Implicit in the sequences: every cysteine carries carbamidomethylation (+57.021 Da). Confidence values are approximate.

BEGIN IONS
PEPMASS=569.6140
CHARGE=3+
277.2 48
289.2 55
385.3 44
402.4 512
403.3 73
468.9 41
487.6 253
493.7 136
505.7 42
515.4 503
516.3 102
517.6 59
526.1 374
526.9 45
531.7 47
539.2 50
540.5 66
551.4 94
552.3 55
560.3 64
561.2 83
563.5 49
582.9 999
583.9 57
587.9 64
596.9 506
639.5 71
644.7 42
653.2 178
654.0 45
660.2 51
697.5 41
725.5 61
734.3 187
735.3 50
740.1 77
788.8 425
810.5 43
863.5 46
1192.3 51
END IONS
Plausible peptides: {"K[+15.9949]K[+15.9949]P[+15.9949]LP[+15.9949]FS[+79.9663]HINPER": "70%", "K[+15.9949]K[+15.9949]P[+15.9949]LPFS[+79.9663]HINP[+15.9949]ER": "25%"}
Observed mass: 1705.820 Da
Assignments, assuming the first: {"b2": 289.2, "b3-NH3": 385.3, "b3": 402.4, "b3 isotope": 403.3, "a4": 487.6, "y4 or b4": 515.4, "y9(2+) or b9(2+)": 596.9, "y10(2+) or b11-H3PO4(2+)": 653.2}

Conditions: Organism(s): Homo sapiens. Experimental condition: strain: BT474; material: isolated integrin-associated adhesion complexes. MS used: LTQ FT. Fragments were measured at unit resolution, so match them within 0.5 m/z.